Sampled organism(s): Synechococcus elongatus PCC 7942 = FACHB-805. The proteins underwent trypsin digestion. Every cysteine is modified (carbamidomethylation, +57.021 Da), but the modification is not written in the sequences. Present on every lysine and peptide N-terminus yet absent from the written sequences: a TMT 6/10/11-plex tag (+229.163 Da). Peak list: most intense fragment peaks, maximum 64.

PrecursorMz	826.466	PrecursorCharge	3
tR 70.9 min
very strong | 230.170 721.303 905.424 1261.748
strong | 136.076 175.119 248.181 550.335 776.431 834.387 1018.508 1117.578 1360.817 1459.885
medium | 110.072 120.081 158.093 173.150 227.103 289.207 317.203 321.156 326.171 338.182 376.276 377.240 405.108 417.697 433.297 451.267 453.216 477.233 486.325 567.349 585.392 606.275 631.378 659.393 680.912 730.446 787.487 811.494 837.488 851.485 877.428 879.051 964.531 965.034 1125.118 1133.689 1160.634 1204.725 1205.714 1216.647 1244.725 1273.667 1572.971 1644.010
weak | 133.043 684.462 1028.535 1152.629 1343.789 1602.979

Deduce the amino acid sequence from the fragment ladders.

Precursor m/z 826.466 at 3+ works out to 2476.376 Da neutral mass.

The y ladder begins at 19.018 (water plus a proton) and is read from the C-terminus:
y1 175.119: +156.101 = R
y2 338.182: +163.063 = Y
y3 451.267: +113.085 = L/I
y4 550.335: +99.068 = V
y6 776.431: +226.096 = a gap that could be E + P
y7 1133.689: +357.258 = K(+229.16)
y8 1204.725: +71.036 = A
y9 1261.748: +57.023 = G
y10 1360.817: +99.069 = V
y11 1459.885: +99.068 = V
y12 1572.971: +113.086 = L/I
y13 1644.010: +71.039 = A
From the end of the y ladder to the whole peptide (MH+): 833.37 = unidentified residues

b ladder as read from the N-terminus, with a proton (1.007) as the base:
b1 317.203: +316.196 = S with the terminal +229.16
b2 477.233: +160.030 = C(+57.02)
b3 606.275: +129.042 = E
b4 721.303: +115.028 = D
b5 834.387: +113.084 = L/I
b6 905.424: +71.037 = A
b7 1018.508: +113.084 = L/I
b8 1117.578: +99.070 = V
b9 1216.647: +99.069 = V
b10 1273.667: +57.020 = G

Result: SCEDLALVVGAK<gap 226.096>VLYR, incomplete where a mass is shown. L = Leu or Ile.

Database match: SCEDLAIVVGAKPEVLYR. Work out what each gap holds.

226.096 = PE (calculated 226.095)
Peptide mass: 2476.377 Da (calculated).

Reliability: very strong, 99%
Peak assignments:
* 133.043 = immonium C(cam)
* 136.076 = immonium Y
* 158.093 = y1-NH3
* 175.119 = y1
* 227.103 = int(PE)
* 230.170 = tag ion
* 289.207 = a1
* 317.203 = b1
* 321.156 = y2-NH3
* 326.171 = int(PEV)
* 338.182 = y2
* 405.108 = int(CED)
* 451.267 = y3
* 477.233 = b2
* 486.325 = int(GAK)
* 550.335 = y4
* 567.349 = y7++
* 585.392 = int(VGAK)
* 606.275 = b3
* 631.378 = y9++
* 680.912 = y10++
* 721.303 = b4
* 730.446 = y11++
* 776.431 = y6
* 834.387 = b5
* 851.485 = b12++
* 877.428 = a6
* 879.051 = y14++
* 905.424 = b6
* 964.531 = b14++
* 965.034 = b14++ isotope
* 1018.508 = b7
* 1117.578 = b8
* 1133.689 = y7
* 1204.725 = y8
* 1216.647 = b9
* 1244.725 = y9-NH3
* 1261.748 = y9
* 1273.667 = b10
* 1343.789 = y10-NH3
* 1360.817 = y10
* 1459.885 = y11
* 1572.971 = y12
* 1644.010 = y13